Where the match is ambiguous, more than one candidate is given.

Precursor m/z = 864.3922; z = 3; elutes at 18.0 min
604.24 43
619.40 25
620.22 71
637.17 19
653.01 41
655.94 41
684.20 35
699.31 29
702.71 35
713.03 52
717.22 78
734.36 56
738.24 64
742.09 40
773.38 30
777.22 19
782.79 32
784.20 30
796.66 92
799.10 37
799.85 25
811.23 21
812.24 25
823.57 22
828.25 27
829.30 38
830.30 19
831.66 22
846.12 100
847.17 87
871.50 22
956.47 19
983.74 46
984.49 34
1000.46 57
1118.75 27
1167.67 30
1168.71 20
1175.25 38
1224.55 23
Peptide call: IEIWVM(ox)HEIGGPNVESC(cam)GEGSM(ox)K
How sure: fairly confident
PTMs: oxidation on M6, carbamidomethylation on C17 and oxidation on M22
Formula: C109H171N29O38S3
Calculated mass: 2590.1502 Da
Intensity explained: 32%
Bonds covered: 9 of 22
Source protein: ADP-ribosyl cyclase/cyclic ADP-ribose hydrolase 2 (BST1, Q10588)
Position in protein: 222-244
Taxon: Homo sapiens
Order not shown by the fragments: I1-E2, W4-I9, P12-V14, G18-K23
Ions assigned:
- y12^2, 655.94
- y13^2 or y19^3, 684.20
- y14^2, 713.03
- y7, 784.20
- b14^2, 796.66
- y8, 871.50
- b17^2, 984.49
- y9, 1000.46
- y20^2, 1118.75
- b9, 1167.67
- b9 13C, 1168.71
- y21^2, 1175.25
- b10, 1224.55

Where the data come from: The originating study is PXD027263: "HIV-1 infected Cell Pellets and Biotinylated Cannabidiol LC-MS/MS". Species of origin: Homo sapiens. The digest was prepared with trypsin. How were the spectra acquired? On Orbitrap Fusion, using CID. Fragment m/z values are accurate only to about 0.5.